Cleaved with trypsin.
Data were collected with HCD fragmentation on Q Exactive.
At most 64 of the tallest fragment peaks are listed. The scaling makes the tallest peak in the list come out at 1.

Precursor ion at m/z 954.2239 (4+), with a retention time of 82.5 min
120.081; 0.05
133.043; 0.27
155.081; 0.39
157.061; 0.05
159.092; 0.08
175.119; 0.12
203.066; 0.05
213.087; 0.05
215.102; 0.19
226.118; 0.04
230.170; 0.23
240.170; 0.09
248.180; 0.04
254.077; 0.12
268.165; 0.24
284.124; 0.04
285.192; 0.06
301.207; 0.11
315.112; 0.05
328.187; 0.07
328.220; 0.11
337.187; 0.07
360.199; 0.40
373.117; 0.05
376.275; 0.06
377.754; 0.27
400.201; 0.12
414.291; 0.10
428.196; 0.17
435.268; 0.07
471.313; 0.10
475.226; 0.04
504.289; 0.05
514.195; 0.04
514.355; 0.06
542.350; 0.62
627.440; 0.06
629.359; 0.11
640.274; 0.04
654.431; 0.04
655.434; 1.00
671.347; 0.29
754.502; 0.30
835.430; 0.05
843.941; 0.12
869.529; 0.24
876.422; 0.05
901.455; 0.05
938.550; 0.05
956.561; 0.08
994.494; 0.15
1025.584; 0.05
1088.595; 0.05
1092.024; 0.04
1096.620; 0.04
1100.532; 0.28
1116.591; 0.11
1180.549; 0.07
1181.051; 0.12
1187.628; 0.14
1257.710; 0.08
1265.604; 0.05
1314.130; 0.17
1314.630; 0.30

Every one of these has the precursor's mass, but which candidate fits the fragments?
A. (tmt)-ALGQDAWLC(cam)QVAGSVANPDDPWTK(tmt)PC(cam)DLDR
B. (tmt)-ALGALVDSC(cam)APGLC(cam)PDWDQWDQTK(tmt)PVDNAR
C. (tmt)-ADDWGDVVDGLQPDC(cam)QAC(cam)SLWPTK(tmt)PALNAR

Answer: B
Matched fragment ions of the b and y series: 4 for A, 24 for B and 3 for C.

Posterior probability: 0.99
Ions assigned: 655.434 [b5]; 542.350 [b4]; 360.199 [y3]; 155.081 [internal PG]; 1314.630 [y20^2+ iso1]; 754.502 [b6]; 671.347 [y6]; 1100.532 [y16^2+]; 133.043 [Imm-C(cam)]; 869.529 [b7]; 268.165 [internal PGL]; 230.170 [cleaved tag]; 215.102 [internal VD]; 428.196 [internal PGLC(cam)]; 1314.130 [y20^2+]; 994.494 [y14^2+]; 1187.628 [b10]; 1181.051 [y17^2+ iso1]; 843.941 [y12^2+]; 175.119 [y1]; 301.207 [b1]; 629.359 [y9^2+]; 1116.591 [b9]; 414.291 [b2]; 471.313 [b3]; 1257.710 [y9]; 956.561 [b8]; 159.092 [Imm-W]; 1180.549 [y17^2+]; 328.187 [internal LVD]; 627.440 [a5]; 514.355 [a4]; 901.455 [y13^2+]; 835.430 [y12-NH3^2+]; 938.550 [b8-H2O]; 203.066 [internal DS]; 1088.595 [a9]; 373.117 [internal C(cam)PD]; 876.422 [y20^3+]; 213.087 [internal PD]; 1265.604 [y19^2+]; 475.226 [y4]; 514.195 [internal PDWD]; 640.274 [internal PGLC(cam)PD]; 226.118 [internal APG]; 1092.024 [y16-NH3^2+]